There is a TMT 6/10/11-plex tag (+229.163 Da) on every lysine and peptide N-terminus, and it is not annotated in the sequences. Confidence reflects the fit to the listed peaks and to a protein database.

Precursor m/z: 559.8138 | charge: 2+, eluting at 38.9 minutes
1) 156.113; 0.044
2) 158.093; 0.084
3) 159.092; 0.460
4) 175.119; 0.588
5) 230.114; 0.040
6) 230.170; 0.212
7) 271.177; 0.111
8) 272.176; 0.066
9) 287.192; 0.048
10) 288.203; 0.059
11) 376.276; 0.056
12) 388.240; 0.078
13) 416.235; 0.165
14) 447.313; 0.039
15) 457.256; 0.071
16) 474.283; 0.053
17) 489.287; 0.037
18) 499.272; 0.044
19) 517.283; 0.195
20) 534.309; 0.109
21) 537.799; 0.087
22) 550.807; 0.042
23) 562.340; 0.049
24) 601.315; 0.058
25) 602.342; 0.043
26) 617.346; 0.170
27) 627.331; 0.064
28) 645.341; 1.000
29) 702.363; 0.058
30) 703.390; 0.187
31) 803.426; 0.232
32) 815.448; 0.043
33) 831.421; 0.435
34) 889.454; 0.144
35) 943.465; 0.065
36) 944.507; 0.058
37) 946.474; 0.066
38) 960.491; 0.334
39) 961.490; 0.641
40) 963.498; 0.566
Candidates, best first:
* GETQWIR (99%)
Molecular formula: C47[13C]4H80N13[15N]O14; Calculated mass: 1117.6083 Da; Precursor mass error: +4.2 ppm; Bond coverage: 6 of 6; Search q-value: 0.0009
Annotation: 645.341 = b4, 175.119 = y1, 159.092 = Imm-W, 831.421 = b5, 803.426 = a5, 230.170 = tag ion, 517.283 = b3, 703.390 = y5, 617.346 = a4, 416.235 = b2, 271.177 = y2-NH3, 158.093 = y1-NH3, 388.240 = a2, 457.256 = y3-NH3, 627.331 = b4-H2O, 288.203 = y2, 944.507 = b6, 474.283 = y3, 287.192 = b1, 499.272 = b3-H2O, 602.342 = y4, 550.807 = parent-H2O++, 230.114 = TQ internal, 489.287 = a3

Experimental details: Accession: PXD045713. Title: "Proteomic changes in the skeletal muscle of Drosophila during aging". Organism of origin: Drosophila melanogaster. Conditions of this sample: run type: fraction series; strain: w1118; material: thorax (skeletal muscle), male; mixed conditions: age 1 week and 8 weeks; fraction: 13. The protein sample was treated with trypsin for digestion. Which instrument and fragmentation? Orbitrap Fusion and HCD.